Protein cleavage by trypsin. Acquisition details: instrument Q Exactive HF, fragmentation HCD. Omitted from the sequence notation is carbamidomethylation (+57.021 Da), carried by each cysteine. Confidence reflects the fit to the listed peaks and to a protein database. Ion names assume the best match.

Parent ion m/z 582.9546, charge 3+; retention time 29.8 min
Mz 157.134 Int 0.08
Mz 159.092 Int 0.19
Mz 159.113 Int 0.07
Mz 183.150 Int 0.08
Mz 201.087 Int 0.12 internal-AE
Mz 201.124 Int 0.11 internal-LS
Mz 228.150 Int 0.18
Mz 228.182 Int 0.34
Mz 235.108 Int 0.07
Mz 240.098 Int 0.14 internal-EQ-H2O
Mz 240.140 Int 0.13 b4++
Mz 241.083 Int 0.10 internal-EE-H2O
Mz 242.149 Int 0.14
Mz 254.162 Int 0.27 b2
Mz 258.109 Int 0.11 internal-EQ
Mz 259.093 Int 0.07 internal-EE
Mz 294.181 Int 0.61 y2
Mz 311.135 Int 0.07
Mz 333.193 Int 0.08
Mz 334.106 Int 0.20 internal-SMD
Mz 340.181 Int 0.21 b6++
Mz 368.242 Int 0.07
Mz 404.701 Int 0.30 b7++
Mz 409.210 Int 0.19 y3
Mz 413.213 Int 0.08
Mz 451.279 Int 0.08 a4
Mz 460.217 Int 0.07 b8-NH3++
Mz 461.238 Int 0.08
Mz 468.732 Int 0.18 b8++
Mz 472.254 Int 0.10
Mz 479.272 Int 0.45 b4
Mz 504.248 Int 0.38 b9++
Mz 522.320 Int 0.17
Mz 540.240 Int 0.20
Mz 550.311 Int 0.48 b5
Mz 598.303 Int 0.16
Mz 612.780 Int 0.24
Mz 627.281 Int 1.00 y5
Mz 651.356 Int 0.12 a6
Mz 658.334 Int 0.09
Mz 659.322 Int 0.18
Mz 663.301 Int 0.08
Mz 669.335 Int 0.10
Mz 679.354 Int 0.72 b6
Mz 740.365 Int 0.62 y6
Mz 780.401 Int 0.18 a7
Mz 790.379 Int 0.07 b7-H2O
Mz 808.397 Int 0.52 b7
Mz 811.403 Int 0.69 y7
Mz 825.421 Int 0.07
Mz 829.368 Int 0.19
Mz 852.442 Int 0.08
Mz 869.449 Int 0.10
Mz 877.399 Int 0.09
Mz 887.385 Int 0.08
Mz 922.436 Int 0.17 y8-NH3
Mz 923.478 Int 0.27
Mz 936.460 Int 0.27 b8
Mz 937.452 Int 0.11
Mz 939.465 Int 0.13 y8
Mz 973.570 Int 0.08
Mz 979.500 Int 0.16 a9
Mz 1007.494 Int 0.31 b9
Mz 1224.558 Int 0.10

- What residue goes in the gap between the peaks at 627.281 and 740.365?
  The observed gap, 113.084, agrees with the residue mass of leucine or isoleucine (L/I), 113.084.

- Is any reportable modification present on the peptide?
  No modification to report.

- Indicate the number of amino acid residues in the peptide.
  The peptide has 15 residues.

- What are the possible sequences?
  RPPQAEEQALSMDFK - 0.99

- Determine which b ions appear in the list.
  b2, b4, b5, b6, b7, b8 and b9.